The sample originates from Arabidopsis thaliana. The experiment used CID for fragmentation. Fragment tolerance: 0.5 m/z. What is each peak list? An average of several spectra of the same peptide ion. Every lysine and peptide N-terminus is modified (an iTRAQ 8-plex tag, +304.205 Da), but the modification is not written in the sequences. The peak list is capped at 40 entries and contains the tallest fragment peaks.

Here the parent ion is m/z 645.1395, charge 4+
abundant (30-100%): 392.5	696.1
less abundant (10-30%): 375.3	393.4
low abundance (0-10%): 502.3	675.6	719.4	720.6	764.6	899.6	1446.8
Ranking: {"SPPVVEPIATLLEYLLSK": 0.60, "anything else": 0.40}
Matched peaks: {"392.5": "b1", "393.4": "b1 isotope", "696.1": "b11-H2O 2+", "764.6": "y4"}